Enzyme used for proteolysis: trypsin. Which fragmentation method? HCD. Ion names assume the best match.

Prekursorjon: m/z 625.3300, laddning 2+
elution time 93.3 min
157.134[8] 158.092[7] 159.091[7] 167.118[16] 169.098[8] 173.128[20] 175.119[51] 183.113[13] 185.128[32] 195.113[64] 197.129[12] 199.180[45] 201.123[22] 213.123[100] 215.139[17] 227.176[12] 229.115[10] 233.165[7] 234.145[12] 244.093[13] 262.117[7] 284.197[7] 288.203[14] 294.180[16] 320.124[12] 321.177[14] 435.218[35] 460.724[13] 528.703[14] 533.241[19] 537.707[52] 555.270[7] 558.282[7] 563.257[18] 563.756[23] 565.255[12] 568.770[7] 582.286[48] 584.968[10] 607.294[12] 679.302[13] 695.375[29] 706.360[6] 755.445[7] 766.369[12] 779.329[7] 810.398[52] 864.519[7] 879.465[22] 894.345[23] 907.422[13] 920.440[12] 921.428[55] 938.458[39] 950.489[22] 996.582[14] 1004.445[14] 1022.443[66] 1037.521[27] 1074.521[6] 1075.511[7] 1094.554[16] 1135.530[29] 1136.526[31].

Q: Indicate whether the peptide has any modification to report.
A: Yes. What should be reported: acetylation on the N-terminus.

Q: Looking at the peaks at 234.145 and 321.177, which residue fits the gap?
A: A difference of 87.032 is observed; it matches serine (S), residue mass 87.032.

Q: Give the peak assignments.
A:
a2 185.13
b2-H2O 195.11
b2 213.12
y2 234.15
internal QD 244.09
internal FN 262.12
a3 284.20
b3-H2O 294.18
y3 321.18
y4 435.22
y8-H2O(2+) 460.72
b5 555.27
y5-NH3 565.26
y5 582.29
y6 695.38
y7 810.40
y8-H2O 920.44
y8-NH3 921.43
y8 938.46
y9 1037.52
y10 1094.55

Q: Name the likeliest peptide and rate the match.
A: [+42.0106]-LGVQDLFNSSK
Posterior probability: 0.90

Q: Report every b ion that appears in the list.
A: b2 and b5.

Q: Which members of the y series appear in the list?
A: y2, y3, y4, y5, y6, y7, y8, y9 and y10.

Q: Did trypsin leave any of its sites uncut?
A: Zero missed sites.